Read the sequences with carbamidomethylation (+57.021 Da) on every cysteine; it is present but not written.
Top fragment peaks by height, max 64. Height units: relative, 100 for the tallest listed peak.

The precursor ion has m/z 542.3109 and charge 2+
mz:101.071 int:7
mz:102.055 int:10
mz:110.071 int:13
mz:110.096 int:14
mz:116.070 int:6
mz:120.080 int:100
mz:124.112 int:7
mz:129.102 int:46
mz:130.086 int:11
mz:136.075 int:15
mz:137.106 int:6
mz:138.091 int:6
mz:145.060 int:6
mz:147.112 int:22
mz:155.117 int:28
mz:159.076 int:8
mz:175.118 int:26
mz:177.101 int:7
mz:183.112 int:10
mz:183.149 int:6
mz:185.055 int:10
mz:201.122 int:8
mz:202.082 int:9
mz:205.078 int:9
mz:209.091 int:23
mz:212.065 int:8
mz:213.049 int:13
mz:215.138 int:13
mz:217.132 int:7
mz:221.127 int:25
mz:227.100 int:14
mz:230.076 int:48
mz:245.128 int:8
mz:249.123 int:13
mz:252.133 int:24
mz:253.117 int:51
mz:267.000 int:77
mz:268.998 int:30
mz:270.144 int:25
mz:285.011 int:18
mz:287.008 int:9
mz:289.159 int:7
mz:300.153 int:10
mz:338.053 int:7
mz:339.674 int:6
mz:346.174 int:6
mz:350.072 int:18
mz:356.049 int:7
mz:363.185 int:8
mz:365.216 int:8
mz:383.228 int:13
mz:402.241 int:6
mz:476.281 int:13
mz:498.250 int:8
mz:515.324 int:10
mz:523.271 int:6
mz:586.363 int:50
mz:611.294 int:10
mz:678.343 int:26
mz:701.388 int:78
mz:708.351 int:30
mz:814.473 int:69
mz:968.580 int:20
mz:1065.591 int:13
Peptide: [Delta:H(2)C(2)]-DKLDALINR
How sure: likely, 80%
Alternatives: -
Fragment ions:
mz:101.071 int:7 [?]
mz:102.055 int:10 [?]
mz:110.071 int:13 [?]
mz:110.096 int:14 [?]
mz:116.070 int:6 [?]
mz:120.080 int:100 [?]
mz:124.112 int:7 [?]
mz:129.102 int:46 [?]
mz:130.086 int:11 [?]
mz:136.075 int:15 [?]
mz:137.106 int:6 [?]
mz:138.091 int:6 [?]
mz:145.060 int:6 [?]
mz:147.112 int:22 [?]
mz:155.117 int:28 [?]
mz:159.076 int:8 [?]
mz:175.118 int:26 [y1]
mz:177.101 int:7 [?]
mz:183.112 int:10 [?]
mz:183.149 int:6 [?]
mz:185.055 int:10 [?]
mz:201.122 int:8 [?]
mz:202.082 int:9 [?]
mz:205.078 int:9 [?]
mz:209.091 int:23 [?]
mz:212.065 int:8 [?]
mz:213.049 int:13 [?]
mz:215.138 int:13 [?]
mz:217.132 int:7 [?]
mz:221.127 int:25 [?]
mz:227.100 int:14 [?]
mz:230.076 int:48 [?]
mz:245.128 int:8 [?]
mz:249.123 int:13 [?]
mz:252.133 int:24 [b2-H2O]
mz:253.117 int:51 [b2-NH3]
mz:267.000 int:77 [?]
mz:268.998 int:30 [?]
mz:270.144 int:25 [b2]
mz:285.011 int:18 [?]
mz:287.008 int:9 [?]
mz:289.159 int:7 [y2]
mz:300.153 int:10 [int. LDA]
mz:338.053 int:7 [?]
mz:339.674 int:6 [?]
mz:346.174 int:6 [?]
mz:350.072 int:18 [?]
mz:356.049 int:7 [?]
mz:363.185 int:8 [?]
mz:365.216 int:8 [b3-H2O]
mz:383.228 int:13 [b3]
mz:402.241 int:6 [y3]
mz:476.281 int:13 [?]
mz:498.250 int:8 [b4]
mz:515.324 int:10 [y4]
mz:523.271 int:6 [?]
mz:586.363 int:50 [y5]
mz:611.294 int:10 [?]
mz:678.343 int:26 [?]
mz:701.388 int:78 [y6]
mz:708.351 int:30 [?]
mz:814.473 int:69 [y7]
mz:968.580 int:20 [?]
mz:1065.591 int:13 [?]

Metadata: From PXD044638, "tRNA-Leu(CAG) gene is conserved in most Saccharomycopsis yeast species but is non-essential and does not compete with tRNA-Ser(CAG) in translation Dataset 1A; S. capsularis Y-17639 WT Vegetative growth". The biological source of the sample is Saccharomycopsis capsularis. Experimental condition: strain: NRRL Y-17639; genotype: wild type; material: cells; medium: YPD agar; time: vegetative growth, 3 days. Proteolysis: trypsin. Instrument | Q Exactive. The peak lists were processed by MaxQuant, which moves fragments of known charge to their 1+ m/z.